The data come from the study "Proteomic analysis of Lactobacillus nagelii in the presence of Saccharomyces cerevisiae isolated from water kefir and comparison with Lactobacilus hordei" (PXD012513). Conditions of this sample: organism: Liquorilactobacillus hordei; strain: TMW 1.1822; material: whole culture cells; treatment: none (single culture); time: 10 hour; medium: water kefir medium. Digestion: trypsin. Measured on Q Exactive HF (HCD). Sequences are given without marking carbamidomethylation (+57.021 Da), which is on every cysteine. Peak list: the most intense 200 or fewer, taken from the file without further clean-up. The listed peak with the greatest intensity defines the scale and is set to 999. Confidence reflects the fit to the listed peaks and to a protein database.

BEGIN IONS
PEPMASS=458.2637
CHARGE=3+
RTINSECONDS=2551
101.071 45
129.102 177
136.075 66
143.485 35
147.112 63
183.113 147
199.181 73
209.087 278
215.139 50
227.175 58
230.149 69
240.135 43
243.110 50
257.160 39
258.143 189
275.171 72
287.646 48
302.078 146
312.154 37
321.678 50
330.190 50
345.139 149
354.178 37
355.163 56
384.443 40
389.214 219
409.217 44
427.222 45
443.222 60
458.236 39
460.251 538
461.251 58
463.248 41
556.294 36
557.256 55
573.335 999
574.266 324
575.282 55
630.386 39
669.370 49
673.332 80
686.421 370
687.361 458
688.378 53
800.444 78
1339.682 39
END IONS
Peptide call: TKTDQILLANQK (confident, 99%)
Modifications: none; Calculated mass: 1371.7722 Da; Precursor error: -2.1 ppm; Share of listed intensity explained: 67%; Backbone bonds with an ion: 8 of 11; Protein: Gamma-glutamyl phosphate reductase (proA, A0A3S6QM17); Residues whose order the peaks leave open: T1-K2, T3-Q5
Annotated peaks: 101.071: imm Q | 129.102: y1-H2O | 147.112: y1 | 199.181: internal IL-CO | 227.175: internal IL | 230.149: b2 | 243.110: internal NQ | 257.160: y2-H2O | 258.143: y2-NH3 | 275.171: y2 | 287.646: b5++ | 345.139: internal TDQ | 389.214: y3 | 443.222: y4-NH3 | 460.251: y4 | 461.251: y4 13C | 557.256: b5-NH3 | 573.335: y5 | 686.421: y6 | 687.361: b6 | 800.444: b7